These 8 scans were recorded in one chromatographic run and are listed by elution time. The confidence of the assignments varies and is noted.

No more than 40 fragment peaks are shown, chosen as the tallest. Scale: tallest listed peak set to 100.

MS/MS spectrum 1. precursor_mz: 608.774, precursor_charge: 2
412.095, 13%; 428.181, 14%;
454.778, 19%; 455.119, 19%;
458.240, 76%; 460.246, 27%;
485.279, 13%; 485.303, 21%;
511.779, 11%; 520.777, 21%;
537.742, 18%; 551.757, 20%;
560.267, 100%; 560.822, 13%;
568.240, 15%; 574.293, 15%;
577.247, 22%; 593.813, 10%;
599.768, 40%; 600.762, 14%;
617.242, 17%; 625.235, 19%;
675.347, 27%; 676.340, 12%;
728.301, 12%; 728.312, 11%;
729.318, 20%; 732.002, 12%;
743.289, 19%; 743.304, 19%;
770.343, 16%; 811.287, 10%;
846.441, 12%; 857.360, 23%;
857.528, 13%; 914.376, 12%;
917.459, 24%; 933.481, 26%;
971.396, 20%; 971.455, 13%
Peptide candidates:
1. RQSLY[+79.9663]ENQV	90%
Backbone bonds with an ion: 4 of 8
Annotated peaks:
412.095, 13% n/a; 428.181, 14% n/a;
454.778, 19% n/a; 455.119, 19% n/a;
458.240, 76% n/a; 460.246, 27% n/a;
485.279, 13% b4; 485.303, 21% n/a;
511.779, 11% n/a; 520.777, 21% n/a;
537.742, 18% n/a; 551.757, 20% n/a;
560.267, 100% n/a; 560.822, 13% n/a;
568.240, 15% n/a; 574.293, 15% n/a;
577.247, 22% n/a; 593.813, 10% n/a;
599.768, 40% precursor-H2O 2+; 600.762, 14% n/a;
617.242, 17% n/a; 625.235, 19% n/a;
675.347, 27% n/a; 676.340, 12% n/a;
728.301, 12% n/a; 728.312, 11% b5;
729.318, 20% n/a; 732.002, 12% n/a;
743.289, 19% n/a; 743.304, 19% n/a;
770.343, 16% n/a; 811.287, 10% n/a;
846.441, 12% n/a; 857.360, 23% b6;
857.528, 13% n/a; 914.376, 12% y7-H2O;
917.459, 24% n/a; 933.481, 26% n/a;
971.396, 20% b7; 971.455, 13% n/a

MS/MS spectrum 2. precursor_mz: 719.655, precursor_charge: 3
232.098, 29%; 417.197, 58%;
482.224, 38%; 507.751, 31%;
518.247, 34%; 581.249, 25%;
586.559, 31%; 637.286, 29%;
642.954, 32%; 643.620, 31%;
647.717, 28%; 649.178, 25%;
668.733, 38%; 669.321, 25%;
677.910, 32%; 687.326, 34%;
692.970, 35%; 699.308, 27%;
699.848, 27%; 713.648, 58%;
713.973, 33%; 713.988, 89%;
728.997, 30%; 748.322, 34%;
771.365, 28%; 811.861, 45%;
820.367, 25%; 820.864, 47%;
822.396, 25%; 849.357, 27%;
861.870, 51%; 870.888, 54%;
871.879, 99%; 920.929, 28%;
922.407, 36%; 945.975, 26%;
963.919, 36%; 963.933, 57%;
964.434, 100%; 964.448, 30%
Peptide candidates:
1. TESVTSGPMSPEGSPSKS[+79.9663]PSK	20%
2. TESVTSGPMSPEGS[+79.9663]PSKSPSK	20%
3. TESVTSGPMS[+79.9663]PEGSPSKSPSK	10%
4. TESVTSGPMSPEGSPS[+79.9663]KSPSK	10%
The fragments leave the site open.
Annotated peaks under the best match:
232.098, 29% n/a; 417.197, 58% b4;
482.224, 38% n/a; 507.751, 31% n/a;
518.247, 34% b5; 581.249, 25% n/a;
586.559, 31% n/a; 637.286, 29% n/a;
642.954, 32% y19 3+; 643.620, 31% n/a;
647.717, 28% n/a; 649.178, 25% n/a;
668.733, 38% n/a; 669.321, 25% n/a;
677.910, 32% n/a; 687.326, 34% n/a;
692.970, 35% n/a; 699.308, 27% n/a;
699.848, 27% n/a; 713.648, 58% precursor-H2O 3+;
713.973, 33% precursor-NH3 3+; 713.988, 89% precursor-H2O 3+ iso1;
728.997, 30% n/a; 748.322, 34% y14 2+;
771.365, 28% y16-H3PO4 2+; 811.861, 45% n/a;
820.367, 25% y16 2+; 820.864, 47% y16 2+ iso1;
822.396, 25% n/a; 849.357, 27% n/a;
861.870, 51% y17-H2O 2+; 870.888, 54% y17 2+;
871.879, 99% n/a; 920.929, 28% n/a;
922.407, 36% n/a; 945.975, 26% n/a;
963.919, 36% n/a; 963.933, 57% y19 2+;
964.434, 100% y19 2+ iso1; 964.448, 30% n/a

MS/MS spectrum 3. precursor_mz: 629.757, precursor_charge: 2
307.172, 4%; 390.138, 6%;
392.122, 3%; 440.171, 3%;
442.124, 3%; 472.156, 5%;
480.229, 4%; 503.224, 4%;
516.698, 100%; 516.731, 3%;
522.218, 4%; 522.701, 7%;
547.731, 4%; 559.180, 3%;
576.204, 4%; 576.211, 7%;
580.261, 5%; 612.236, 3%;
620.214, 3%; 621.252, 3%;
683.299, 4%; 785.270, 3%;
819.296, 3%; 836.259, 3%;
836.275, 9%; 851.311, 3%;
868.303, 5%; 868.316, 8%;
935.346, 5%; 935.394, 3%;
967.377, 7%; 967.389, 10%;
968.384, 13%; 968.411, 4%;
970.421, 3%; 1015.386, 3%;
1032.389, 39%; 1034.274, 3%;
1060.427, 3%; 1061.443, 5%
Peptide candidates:
1. YQVEYDAY[+79.9663]K	90%
Backbone bonds with an ion: 4 of 8
Annotated peaks:
307.172, 4% n/a; 390.138, 6% y2;
392.122, 3% n/a; 440.171, 3% n/a;
442.124, 3% n/a; 472.156, 5% n/a;
480.229, 4% n/a; 503.224, 4% n/a;
516.698, 100% n/a; 516.731, 3% n/a;
522.218, 4% n/a; 522.701, 7% n/a;
547.731, 4% n/a; 559.180, 3% y4-NH3;
576.204, 4% y4; 576.211, 7% n/a;
580.261, 5% n/a; 612.236, 3% n/a;
620.214, 3% n/a; 621.252, 3% n/a;
683.299, 4% b5; 785.270, 3% n/a;
819.296, 3% n/a; 836.259, 3% n/a;
836.275, 9% n/a; 851.311, 3% n/a;
868.303, 5% n/a; 868.316, 8% y6;
935.346, 5% n/a; 935.394, 3% n/a;
967.377, 7% y7; 967.389, 10% n/a;
968.384, 13% n/a; 968.411, 4% n/a;
970.421, 3% n/a; 1015.386, 3% n/a;
1032.389, 39% n/a; 1034.274, 3% n/a;
1060.427, 3% n/a; 1061.443, 5% n/a

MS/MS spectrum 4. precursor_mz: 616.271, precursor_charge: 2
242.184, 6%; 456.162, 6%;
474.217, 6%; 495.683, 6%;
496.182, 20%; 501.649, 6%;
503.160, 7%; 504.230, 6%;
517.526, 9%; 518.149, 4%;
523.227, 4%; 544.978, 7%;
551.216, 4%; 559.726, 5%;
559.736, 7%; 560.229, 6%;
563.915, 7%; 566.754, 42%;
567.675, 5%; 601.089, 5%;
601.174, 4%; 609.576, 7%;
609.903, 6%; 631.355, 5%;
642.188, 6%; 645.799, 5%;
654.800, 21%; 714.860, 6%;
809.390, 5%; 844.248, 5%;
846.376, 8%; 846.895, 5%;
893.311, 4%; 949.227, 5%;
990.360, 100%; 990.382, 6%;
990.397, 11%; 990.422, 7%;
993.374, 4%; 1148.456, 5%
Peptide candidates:
1. LKPDY[+79.9663]WSDK	90%
Backbone bonds with an ion: 3 of 8
Annotated peaks:
242.184, 6% b2; 456.162, 6% n/a;
474.217, 6% n/a; 495.683, 6% y7 2+;
496.182, 20% n/a; 501.649, 6% n/a;
503.160, 7% n/a; 504.230, 6% n/a;
517.526, 9% n/a; 518.149, 4% n/a;
523.227, 4% n/a; 544.978, 7% n/a;
551.216, 4% y8-NH3 2+; 559.726, 5% n/a;
559.736, 7% y8 2+; 560.229, 6% n/a;
563.915, 7% n/a; 566.754, 42% n/a;
567.675, 5% n/a; 601.089, 5% n/a;
601.174, 4% n/a; 609.576, 7% n/a;
609.903, 6% n/a; 631.355, 5% n/a;
642.188, 6% n/a; 645.799, 5% n/a;
654.800, 21% n/a; 714.860, 6% n/a;
809.390, 5% n/a; 844.248, 5% n/a;
846.376, 8% n/a; 846.895, 5% n/a;
893.311, 4% y6; 949.227, 5% n/a;
990.360, 100% y7; 990.382, 6% n/a;
990.397, 11% n/a; 990.422, 7% n/a;
993.374, 4% n/a; 1148.456, 5% n/a

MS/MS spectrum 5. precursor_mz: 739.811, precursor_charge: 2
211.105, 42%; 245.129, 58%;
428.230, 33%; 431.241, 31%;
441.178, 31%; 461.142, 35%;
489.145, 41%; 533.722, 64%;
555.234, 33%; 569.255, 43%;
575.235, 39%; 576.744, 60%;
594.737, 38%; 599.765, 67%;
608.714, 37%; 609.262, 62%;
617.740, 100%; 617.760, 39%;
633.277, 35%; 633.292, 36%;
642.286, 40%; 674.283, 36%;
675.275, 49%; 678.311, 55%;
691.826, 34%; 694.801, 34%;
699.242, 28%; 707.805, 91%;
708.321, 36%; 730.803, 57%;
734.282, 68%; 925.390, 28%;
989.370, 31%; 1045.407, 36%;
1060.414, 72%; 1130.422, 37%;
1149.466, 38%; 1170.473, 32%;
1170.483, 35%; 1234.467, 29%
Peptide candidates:
1. MLSSAY[+79.9663]ISDHM[+15.9949]K	85%
Backbone bonds with an ion: 5 of 11
Annotated peaks:
211.105, 42% n/a; 245.129, 58% b2;
428.230, 33% n/a; 431.241, 31% n/a;
441.178, 31% n/a; 461.142, 35% n/a;
489.145, 41% n/a; 533.722, 64% n/a;
555.234, 33% n/a; 569.255, 43% n/a;
575.235, 39% n/a; 576.744, 60% n/a;
594.737, 38% n/a; 599.765, 67% n/a;
608.714, 37% n/a; 609.262, 62% n/a;
617.740, 100% y10 2+; 617.760, 39% n/a;
633.277, 35% y5; 633.292, 36% n/a;
642.286, 40% y11-CH4SO 2+; 674.283, 36% y11 2+;
675.275, 49% n/a; 678.311, 55% n/a;
691.826, 34% n/a; 694.801, 34% n/a;
699.242, 28% n/a; 707.805, 91% precursor-CH4SO 2+;
708.321, 36% n/a; 730.803, 57% precursor-H2O 2+;
734.282, 68% n/a; 925.390, 28% n/a;
989.370, 31% y7; 1045.407, 36% n/a;
1060.414, 72% y8; 1130.422, 37% y9-NH3;
1149.466, 38% n/a; 1170.473, 32% y10-CH4SO;
1170.483, 35% n/a; 1234.467, 29% y10

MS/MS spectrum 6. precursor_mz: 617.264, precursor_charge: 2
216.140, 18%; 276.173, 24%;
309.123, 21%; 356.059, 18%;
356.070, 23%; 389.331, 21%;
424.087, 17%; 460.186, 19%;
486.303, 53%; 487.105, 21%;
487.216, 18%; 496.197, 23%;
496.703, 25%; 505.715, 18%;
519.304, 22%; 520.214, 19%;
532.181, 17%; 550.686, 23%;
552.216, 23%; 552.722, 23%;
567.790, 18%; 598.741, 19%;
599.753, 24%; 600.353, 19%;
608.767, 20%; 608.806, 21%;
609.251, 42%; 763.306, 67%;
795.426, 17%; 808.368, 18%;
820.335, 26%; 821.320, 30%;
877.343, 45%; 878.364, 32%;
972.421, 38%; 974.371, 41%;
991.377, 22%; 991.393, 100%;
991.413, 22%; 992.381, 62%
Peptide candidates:
1. LENGGFPY[+79.9663]EK	90%
Backbone bonds with an ion: 4 of 9
Annotated peaks:
216.140, 18% n/a; 276.173, 24% n/a;
309.123, 21% n/a; 356.059, 18% n/a;
356.070, 23% n/a; 389.331, 21% n/a;
424.087, 17% n/a; 460.186, 19% n/a;
486.303, 53% n/a; 487.105, 21% n/a;
487.216, 18% n/a; 496.197, 23% y8 2+;
496.703, 25% y8 2+ iso1; 505.715, 18% n/a;
519.304, 22% n/a; 520.214, 19% n/a;
532.181, 17% n/a; 550.686, 23% n/a;
552.216, 23% y9-NH3 2+; 552.722, 23% y9-NH3 2+ iso1;
567.790, 18% n/a; 598.741, 19% n/a;
599.753, 24% n/a; 600.353, 19% n/a;
608.767, 20% n/a; 608.806, 21% n/a;
609.251, 42% n/a; 763.306, 67% y5;
795.426, 17% n/a; 808.368, 18% n/a;
820.335, 26% y6; 821.320, 30% n/a;
877.343, 45% y7; 878.364, 32% n/a;
972.421, 38% n/a; 974.371, 41% y8-NH3;
991.377, 22% n/a; 991.393, 100% y8;
991.413, 22% n/a; 992.381, 62% n/a

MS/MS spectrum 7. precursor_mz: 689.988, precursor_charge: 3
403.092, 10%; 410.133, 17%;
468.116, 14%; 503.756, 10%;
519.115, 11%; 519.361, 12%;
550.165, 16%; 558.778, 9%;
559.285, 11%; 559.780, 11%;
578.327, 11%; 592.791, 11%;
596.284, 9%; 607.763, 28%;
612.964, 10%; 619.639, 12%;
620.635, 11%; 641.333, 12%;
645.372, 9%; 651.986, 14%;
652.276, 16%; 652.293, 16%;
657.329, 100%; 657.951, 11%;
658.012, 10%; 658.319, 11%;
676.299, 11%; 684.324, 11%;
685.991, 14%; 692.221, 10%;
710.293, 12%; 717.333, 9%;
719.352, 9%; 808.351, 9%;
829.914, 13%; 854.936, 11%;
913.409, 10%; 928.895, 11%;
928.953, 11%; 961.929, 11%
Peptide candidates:
1. IES[+79.9663]PKLERT[+79.9663]PNGPNIDK	90%
Backbone bonds with an ion: 5 of 16
Annotated peaks:
403.092, 10% n/a; 410.133, 17% b3;
468.116, 14% n/a; 503.756, 10% n/a;
519.115, 11% n/a; 519.361, 12% n/a;
550.165, 16% n/a; 558.778, 9% b9-H3PO4 2+;
559.285, 11% b9-H3PO4 2+ iso1; 559.780, 11% n/a;
578.327, 11% n/a; 592.791, 11% n/a;
596.284, 9% y10 2+; 607.763, 28% b9 2+;
612.964, 10% n/a; 619.639, 12% n/a;
620.635, 11% n/a; 641.333, 12% n/a;
645.372, 9% n/a; 651.986, 14% n/a;
652.276, 16% n/a; 652.293, 16% y11-NH3 2+;
657.329, 100% precursor-H3PO4 3+; 657.951, 11% n/a;
658.012, 10% n/a; 658.319, 11% n/a;
676.299, 11% n/a; 684.324, 11% precursor-NH3 3+;
685.991, 14% n/a; 692.221, 10% n/a;
710.293, 12% n/a; 717.333, 9% y12 2+;
719.352, 9% n/a; 808.351, 9% n/a;
829.914, 13% y14 2+; 854.936, 11% b15-H3PO4 2+;
913.409, 10% y15 2+; 928.895, 11% n/a;
928.953, 11% y16-H3PO4 2+; 961.929, 11% n/a

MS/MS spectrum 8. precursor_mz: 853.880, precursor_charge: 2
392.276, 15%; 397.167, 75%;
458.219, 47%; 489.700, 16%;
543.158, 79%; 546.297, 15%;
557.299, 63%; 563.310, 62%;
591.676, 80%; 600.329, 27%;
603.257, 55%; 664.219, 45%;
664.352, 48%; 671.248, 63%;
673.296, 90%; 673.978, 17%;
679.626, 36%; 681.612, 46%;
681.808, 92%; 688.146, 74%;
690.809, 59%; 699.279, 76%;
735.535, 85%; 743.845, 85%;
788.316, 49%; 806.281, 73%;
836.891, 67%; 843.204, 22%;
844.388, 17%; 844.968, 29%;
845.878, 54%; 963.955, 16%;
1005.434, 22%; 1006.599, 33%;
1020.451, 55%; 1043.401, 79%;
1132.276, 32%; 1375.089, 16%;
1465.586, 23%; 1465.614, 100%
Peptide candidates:
1. LQDTY[+79.9663]NLDTDTISK	50%
2. LQDT[+79.9663]YNLDTDTISK	40%
The fragments leave the site open.
Annotated peaks under the best match:
392.276, 15% n/a; 397.167, 75% n/a;
458.219, 47% b4; 489.700, 16% n/a;
543.158, 79% n/a; 546.297, 15% n/a;
557.299, 63% n/a; 563.310, 62% y5;
591.676, 80% n/a; 600.329, 27% n/a;
603.257, 55% n/a; 664.219, 45% n/a;
664.352, 48% y6; 671.248, 63% n/a;
673.296, 90% n/a; 673.978, 17% n/a;
679.626, 36% n/a; 681.612, 46% n/a;
681.808, 92% n/a; 688.146, 74% n/a;
690.809, 59% n/a; 699.279, 76% n/a;
735.535, 85% n/a; 743.845, 85% n/a;
788.316, 49% n/a; 806.281, 73% n/a;
836.891, 67% n/a; 843.204, 22% n/a;
844.388, 17% n/a; 844.968, 29% n/a;
845.878, 54% n/a; 963.955, 16% n/a;
1005.434, 22% n/a; 1006.599, 33% n/a;
1020.451, 55% n/a; 1043.401, 79% b8;
1132.276, 32% n/a; 1375.089, 16% n/a;
1465.586, 23% n/a; 1465.614, 100% y12

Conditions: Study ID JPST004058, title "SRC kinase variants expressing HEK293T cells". Taxonomy: Homo sapiens. The proteins underwent trypsin digestion.